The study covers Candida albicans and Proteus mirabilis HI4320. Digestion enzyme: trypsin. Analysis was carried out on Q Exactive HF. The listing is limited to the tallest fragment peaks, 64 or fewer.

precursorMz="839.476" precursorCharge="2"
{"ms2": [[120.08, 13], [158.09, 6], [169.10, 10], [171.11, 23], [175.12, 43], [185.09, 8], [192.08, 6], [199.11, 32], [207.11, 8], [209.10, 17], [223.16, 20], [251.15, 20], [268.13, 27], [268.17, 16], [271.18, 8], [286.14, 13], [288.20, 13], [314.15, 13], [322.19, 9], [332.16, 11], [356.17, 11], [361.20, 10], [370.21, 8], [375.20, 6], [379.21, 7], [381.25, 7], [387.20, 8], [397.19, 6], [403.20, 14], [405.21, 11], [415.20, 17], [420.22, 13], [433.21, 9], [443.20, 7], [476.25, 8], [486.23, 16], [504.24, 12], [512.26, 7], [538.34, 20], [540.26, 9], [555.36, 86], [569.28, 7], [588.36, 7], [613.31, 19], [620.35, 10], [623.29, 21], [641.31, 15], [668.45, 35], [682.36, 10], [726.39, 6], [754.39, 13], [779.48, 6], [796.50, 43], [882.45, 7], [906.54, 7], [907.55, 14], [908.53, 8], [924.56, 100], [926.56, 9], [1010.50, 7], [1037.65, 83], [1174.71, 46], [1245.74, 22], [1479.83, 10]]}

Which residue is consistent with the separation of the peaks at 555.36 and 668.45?
The distance between the peaks is 113.09, which fits the residue mass of leucine or isoleucine (L/I), 113.08.

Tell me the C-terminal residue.
R, arginine.

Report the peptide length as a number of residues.
Length: 15 residues.

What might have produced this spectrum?
TPSFAHLQQIPAVIR
Conf.: 99%

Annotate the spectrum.
175.12 = y1 | 288.20 = y2 | 555.36 = y5 | 668.45 = y6 | 796.50 = y7 | 924.56 = y8 | 1037.65 = y9 | 1174.71 = y10 | 1245.74 = y11 | 1479.83 = y13 | 199.11 = b2 | 286.14 = b3 | 433.21 = b4 | 504.24 = b5 | 641.31 = b6 | 754.39 = b7 | 882.45 = b8 | 1010.50 = b9 | 158.09 = y1-NH3 | 271.18 = y2-NH3 | 538.34 = y5-NH3 | 779.48 = y7-NH3 | 268.13 = b3-H2O | 415.20 = b4-H2O | 486.23 = b5-H2O | 623.29 = b6-H2O | 171.11 = a2 | 405.21 = a4 | 476.25 = a5 | 613.31 = a6 | 169.10 = internal PA | 185.09 = internal PS | 209.10 = internal AH | 223.16 = internal HL-CO | 251.15 = internal HL | 268.17 = internal PAV | 314.15 = internal PSF-H2O | 322.19 = internal AHL | 332.16 = internal PSF | 356.17 = internal FAH | 370.21 = internal LQQ | 379.21 = internal HLQ | 381.25 = internal IPAV | 403.20 = internal PSFA | 443.20 = internal SFAH | 540.26 = internal PSFAH | 120.08 = Imm-F

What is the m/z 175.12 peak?
Assignment for m/z 175.12: y1, i.e. the last residue (R), charge 1+.